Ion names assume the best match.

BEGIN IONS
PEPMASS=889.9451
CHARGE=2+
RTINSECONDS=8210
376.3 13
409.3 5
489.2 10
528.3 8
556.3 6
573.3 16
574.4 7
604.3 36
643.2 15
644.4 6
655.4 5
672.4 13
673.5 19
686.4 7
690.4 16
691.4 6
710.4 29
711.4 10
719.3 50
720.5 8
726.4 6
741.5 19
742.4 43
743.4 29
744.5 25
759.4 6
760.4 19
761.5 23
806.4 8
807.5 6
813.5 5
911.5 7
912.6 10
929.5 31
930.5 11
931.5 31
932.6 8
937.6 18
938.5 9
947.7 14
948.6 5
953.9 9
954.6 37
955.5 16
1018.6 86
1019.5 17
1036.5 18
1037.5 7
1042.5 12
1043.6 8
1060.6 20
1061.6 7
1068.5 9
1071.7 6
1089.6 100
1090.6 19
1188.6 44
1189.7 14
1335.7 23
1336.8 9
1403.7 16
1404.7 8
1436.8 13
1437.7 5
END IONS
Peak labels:
* 376.3 = y3
* 489.2 = y4
* 573.3 = b5-18
* 604.3 = y5
* 672.4 = b6-18
* 673.5 = b6-17
* 690.4 = b6
* 691.4 = b6 M+1
* 719.3 = y6
* 720.5 = y6 M+1
* 761.5 = b7
* 929.5 = b9-18
* 931.5 = y8
* 932.6 = y8 M+1
* 1018.6 = y9
* 1019.5 = y9 M+1
* 1042.5 = b10-18
* 1060.6 = b10
* 1061.6 = b10 M+1
* 1071.7 = y10-18
* 1089.6 = y10
* 1090.6 = y10 M+1
* 1188.6 = y11
* 1189.7 = y11 M+1
* 1335.7 = y12
* 1336.8 = y12 M+1
* 1403.7 = b13
* 1404.7 = b13 M+1
* 1436.8 = y13
* 1437.7 = y13 M+1
Matches:
  DNLTFVASVIDDINDK	leaning, 70%
  DNLTFVASVLDDINDK	doubtful, 30%
Mass alone cannot separate the I and L versions.
Measured neutral mass: 1777.876 Da

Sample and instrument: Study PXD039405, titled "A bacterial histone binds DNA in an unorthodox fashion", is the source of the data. Sample details: organism: Bdellovibrio bacteriovorus; material: cells; extract: sucrose gradient top fraction (soluble cytosolic proteins); method: LTQ Orbitrap Velos, CID, 120 min stepped gradient. Enzyme: trypsin. Peptide fragmentation: CID. Fragment m/z values are accurate only to about 0.5.